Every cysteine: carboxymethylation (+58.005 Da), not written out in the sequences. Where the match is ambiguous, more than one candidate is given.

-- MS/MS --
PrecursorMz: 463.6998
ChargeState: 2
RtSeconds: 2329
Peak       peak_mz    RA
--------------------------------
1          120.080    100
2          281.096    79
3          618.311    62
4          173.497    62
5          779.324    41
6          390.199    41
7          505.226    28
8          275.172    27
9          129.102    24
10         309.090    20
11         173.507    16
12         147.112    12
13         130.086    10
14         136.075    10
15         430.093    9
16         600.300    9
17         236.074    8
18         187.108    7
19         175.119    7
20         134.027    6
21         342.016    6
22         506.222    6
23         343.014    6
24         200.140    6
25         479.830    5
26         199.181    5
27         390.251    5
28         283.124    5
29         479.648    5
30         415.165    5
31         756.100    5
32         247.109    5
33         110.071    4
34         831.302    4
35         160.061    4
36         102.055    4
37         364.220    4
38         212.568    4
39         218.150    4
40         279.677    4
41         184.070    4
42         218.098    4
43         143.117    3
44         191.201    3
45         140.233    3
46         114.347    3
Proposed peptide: FCLDN[Deamidated]GAK 0.99
Modifications: deamidation on N5 | Formula: C39H59N9O15S | Mass error: -0.1 ppm | Share of listed intensity explained: 66% | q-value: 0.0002
Fragment annotation:
- 147.112: y1+
- 218.150: y2+
- 275.172: y3+
- 390.199: y4+
- 505.226: y5+
- 618.311: y6+
- 779.324: y7+
- 309.090: b2+
- 129.102: y1-H2O+
- 130.086: y1-NH3+
- 200.140: y2-H2O+
- 600.300: y6-H2O+
- 281.096: a2+
- 120.080: imm. F

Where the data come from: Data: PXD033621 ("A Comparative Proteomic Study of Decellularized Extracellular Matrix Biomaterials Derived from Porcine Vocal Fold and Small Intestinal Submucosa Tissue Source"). Sample species: Sus scrofa. The sample: material: vocal fold; treatment: native (not decellularized). The proteins were cleaved with trypsin. Tandem mass spectra were obtained on Orbitrap Fusion.